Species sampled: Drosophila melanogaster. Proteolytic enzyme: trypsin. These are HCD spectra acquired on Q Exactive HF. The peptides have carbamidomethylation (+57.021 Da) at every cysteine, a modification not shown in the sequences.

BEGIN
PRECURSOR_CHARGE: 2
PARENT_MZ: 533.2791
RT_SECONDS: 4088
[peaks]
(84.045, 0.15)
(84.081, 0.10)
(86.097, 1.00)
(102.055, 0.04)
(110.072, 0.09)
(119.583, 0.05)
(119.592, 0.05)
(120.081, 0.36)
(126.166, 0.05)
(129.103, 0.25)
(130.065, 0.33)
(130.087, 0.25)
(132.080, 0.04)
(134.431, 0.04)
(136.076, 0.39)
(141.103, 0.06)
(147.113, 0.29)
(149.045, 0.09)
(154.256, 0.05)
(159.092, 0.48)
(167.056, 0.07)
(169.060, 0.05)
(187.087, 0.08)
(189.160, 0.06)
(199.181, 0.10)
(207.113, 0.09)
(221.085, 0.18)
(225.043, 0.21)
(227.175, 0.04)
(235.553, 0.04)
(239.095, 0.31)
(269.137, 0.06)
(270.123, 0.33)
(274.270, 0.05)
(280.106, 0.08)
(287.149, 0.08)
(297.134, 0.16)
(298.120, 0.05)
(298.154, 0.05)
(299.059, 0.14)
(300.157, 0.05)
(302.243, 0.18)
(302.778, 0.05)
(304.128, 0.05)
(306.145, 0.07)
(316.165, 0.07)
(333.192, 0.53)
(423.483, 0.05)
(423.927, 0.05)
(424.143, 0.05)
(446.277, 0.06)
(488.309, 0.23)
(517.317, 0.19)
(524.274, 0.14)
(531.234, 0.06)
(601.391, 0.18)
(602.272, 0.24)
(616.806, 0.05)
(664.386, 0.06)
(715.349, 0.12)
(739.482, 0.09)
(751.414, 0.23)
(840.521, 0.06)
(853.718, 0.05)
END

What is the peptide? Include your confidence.
QWSFAIWK (0.99)

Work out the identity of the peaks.
84.045 = immonium Q-NH3, 84.081 = immonium K-NH3, 86.097 = immonium L/I, 120.081 = immonium F, 129.103 = y1-H2O, 130.087 = y1-NH3, 147.113 = y1, 159.092 = immonium W, 287.149 = a2, 297.134 = b2-H2O, 298.120 = b2-NH3, 306.145 = internal SFA, 316.165 = y2-NH3, 333.192 = y2, 446.277 = y3, 517.317 = y4, 524.274 = prec-H2O 2+, 531.234 = b4-H2O, 602.272 = b5-H2O, 664.386 = y5, 715.349 = b6-H2O, 751.414 = y6

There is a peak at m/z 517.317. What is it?
m/z: 517.317 | Ion: y4 | Description: the last 4 residues (AIWK), charge 1+